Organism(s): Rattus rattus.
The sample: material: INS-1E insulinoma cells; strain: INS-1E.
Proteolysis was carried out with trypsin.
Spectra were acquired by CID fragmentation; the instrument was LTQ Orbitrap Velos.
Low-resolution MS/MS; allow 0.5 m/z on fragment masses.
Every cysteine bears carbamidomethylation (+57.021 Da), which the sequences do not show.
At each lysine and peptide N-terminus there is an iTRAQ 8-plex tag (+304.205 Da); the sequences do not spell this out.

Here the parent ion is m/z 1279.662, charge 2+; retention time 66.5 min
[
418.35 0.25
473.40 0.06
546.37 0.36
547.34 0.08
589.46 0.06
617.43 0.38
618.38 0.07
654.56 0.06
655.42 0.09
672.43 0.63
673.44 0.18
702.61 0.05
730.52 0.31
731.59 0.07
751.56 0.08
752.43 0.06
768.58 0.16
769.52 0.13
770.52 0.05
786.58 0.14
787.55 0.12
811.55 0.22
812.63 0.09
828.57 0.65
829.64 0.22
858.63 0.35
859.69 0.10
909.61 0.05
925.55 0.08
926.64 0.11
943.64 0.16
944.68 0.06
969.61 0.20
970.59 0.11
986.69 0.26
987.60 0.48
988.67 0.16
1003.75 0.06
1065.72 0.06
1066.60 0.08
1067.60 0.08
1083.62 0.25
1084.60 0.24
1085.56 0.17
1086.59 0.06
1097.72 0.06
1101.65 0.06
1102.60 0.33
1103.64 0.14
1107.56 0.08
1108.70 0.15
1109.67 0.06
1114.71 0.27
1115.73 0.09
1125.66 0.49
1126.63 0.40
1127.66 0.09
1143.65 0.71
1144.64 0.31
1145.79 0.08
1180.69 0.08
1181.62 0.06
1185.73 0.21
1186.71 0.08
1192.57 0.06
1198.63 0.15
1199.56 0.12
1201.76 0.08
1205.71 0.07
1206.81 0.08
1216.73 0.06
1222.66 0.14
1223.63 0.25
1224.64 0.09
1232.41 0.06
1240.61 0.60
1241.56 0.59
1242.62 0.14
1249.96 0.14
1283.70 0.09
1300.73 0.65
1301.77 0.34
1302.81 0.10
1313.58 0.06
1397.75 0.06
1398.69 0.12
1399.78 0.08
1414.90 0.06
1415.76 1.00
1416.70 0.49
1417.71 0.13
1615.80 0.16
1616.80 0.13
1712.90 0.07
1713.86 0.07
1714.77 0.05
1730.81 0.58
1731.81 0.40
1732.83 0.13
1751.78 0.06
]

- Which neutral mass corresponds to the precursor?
  (m/z − 1.00728) × 2 = 2557.309 Da.

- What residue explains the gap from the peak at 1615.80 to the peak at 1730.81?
  Taking the difference yields 115.01, in agreement with aspartate (D), residue mass 115.03.

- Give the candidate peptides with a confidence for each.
  #1 IQALQQQADDAEDRAQGLQR (99%)

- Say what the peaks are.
  y4	473.40
y6	672.43
y7	828.57
y8	943.64
y10	1143.65
b1	418.35
b2	546.37
b3	617.43
b4	730.52
b5	858.63
b6	986.69
b7	1114.71
b8	1185.73
b9	1300.73
b10	1415.76
b12	1615.80
b13	1730.81
y6-H2O	654.56
y6-NH3	655.42
y7-NH3	811.55
y8-H2O	925.55
b6-NH3	969.61
b7-NH3	1097.72
b9-NH3	1283.70
b10-H2O	1397.75
b10-NH3	1398.69
b13-H2O	1712.90
a3	589.46
a4	702.61
b2 isotope	547.34
b3 isotope	618.38
y6 isotope	673.44
b4 isotope	731.59
y7-NH3 isotope	812.63
y7 isotope	829.64
b5 isotope	859.69
y8 isotope	944.68
b6-NH3 isotope	970.59
b7 isotope	1115.73
y10 isotope	1144.64
b8 isotope	1186.71
b9 isotope	1301.77
b10-NH3 isotope	1399.78
b10 isotope	1416.70
b12 isotope	1616.80
b13 isotope	1731.81

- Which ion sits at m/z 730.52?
  The ion b4 gives the peak at m/z 730.52; it corresponds to the first 4 residues (IQAL), charge 1+.

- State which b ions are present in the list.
  b1, b2, b3, b4, b5, b6, b7, b8, b9, b10, b12 and b13.